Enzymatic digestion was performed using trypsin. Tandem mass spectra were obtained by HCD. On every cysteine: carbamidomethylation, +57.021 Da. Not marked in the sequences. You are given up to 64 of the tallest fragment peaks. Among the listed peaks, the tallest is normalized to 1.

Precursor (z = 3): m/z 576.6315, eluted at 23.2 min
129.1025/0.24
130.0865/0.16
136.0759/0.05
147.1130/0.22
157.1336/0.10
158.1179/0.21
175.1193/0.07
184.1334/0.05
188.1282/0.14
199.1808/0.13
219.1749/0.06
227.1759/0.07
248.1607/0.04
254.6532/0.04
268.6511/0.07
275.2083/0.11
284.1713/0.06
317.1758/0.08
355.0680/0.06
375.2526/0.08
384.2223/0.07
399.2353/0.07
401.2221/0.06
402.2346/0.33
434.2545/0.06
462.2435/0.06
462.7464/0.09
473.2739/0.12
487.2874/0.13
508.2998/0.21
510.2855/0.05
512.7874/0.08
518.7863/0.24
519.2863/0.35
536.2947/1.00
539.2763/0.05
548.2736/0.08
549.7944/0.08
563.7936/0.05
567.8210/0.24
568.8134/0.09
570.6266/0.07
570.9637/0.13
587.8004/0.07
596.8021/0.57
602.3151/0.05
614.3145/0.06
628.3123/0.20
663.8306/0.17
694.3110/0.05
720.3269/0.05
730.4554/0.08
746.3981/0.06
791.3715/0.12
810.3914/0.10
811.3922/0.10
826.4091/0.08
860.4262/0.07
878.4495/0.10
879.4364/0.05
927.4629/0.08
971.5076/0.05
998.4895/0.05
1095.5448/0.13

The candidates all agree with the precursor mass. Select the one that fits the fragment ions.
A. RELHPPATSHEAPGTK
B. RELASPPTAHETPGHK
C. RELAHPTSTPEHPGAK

A.

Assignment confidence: confident, 99%
Explained peaks: 147.11 = y(1) +K, 248.16 = y(2) +T, 402.23 = y(4) +PG, 473.27 = y(5) +A, 602.32 = y(6) +E, 826.41 = y(8) +SH, 927.46 = y(9) +T, 998.49 = y(10) +A, 1095.54 = y(11) +P, 548.27 = y(11)²⁺, 596.80 = y(12)²⁺ +P, 399.24 = b(3) +REL, 536.29 = b(4) +H, 268.65 = b(4)²⁺, 317.18 = b(5)²⁺ +P, 401.22 = b(7)²⁺ +PA, 563.79 = b(10)²⁺ +TSH, 628.31 = b(11)²⁺ +E, 663.83 = b(12)²⁺ +A, 129.10 = y(1)-H2O, 130.09 = y(1)-NH3, 384.22 = y(4)-H2O, 587.80 = y(12)-H2O²⁺, 971.51 = b(9)-H2O, 508.30 = a(4), 570.63 = parent-H2O³⁺, 570.96 = parent-H2O³⁺ isotope